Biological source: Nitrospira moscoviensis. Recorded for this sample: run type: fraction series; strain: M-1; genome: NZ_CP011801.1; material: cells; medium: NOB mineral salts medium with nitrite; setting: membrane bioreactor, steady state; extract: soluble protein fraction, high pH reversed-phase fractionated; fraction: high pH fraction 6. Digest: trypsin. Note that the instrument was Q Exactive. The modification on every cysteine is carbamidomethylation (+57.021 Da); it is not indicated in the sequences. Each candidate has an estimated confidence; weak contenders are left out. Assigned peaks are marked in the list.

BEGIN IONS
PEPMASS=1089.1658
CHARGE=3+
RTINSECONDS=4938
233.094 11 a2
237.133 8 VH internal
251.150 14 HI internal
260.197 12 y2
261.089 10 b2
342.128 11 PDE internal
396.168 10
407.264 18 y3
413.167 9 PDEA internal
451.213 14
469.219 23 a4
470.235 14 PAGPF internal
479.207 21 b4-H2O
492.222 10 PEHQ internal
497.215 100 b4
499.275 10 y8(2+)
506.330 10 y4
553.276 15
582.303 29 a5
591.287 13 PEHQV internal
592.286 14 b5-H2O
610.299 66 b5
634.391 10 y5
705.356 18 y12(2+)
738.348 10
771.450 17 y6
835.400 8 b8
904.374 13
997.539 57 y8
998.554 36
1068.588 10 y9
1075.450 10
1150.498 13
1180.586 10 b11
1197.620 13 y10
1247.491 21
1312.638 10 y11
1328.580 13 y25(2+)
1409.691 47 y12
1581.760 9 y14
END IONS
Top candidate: EMVHIPAGPFTMGSNDGDPDEAPEHQVFLK (confidence 99%)
Mods: none; Calculated mass: 3264.4856 Da; Mass error: -3.1 ppm; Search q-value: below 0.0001; Protein match: Sulfatase-modifying factor enzyme-like domain-containing protein (NITMOv2_3647, A0A0K2GGS3); Protein's organism: Nitrospira moscoviensis